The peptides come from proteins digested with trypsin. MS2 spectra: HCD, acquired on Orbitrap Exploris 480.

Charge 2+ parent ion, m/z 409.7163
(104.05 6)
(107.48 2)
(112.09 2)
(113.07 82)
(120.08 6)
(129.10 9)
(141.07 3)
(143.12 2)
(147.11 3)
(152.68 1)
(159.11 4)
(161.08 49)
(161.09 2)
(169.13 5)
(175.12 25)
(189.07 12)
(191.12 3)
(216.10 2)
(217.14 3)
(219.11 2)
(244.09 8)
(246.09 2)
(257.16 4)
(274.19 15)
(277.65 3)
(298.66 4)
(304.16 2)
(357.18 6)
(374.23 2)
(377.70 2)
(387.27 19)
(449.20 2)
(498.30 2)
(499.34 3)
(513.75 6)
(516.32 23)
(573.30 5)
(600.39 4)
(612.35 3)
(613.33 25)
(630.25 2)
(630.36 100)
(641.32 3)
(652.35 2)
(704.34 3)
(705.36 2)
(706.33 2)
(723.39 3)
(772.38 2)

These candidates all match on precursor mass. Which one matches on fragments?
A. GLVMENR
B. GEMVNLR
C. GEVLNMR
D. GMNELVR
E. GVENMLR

D
Matched b and y ions stand at 1 for A, 1 for B, 1 for C, 6 for D and 1 for E.

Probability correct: 99%
Explained peaks:
630.36  y5
161.08  a2
175.12  y1
613.33  y5-NH3
516.32  y4
387.27  y3
274.19  y2
189.07  b2
244.09  internal-NE
104.05  imm M
357.18  internal-NEL
257.16  y2-NH3
612.35  y5-H2O
498.30  y4-H2O
216.10  internal-NE-CO
246.09  internal-MN
112.09  imm R-NH3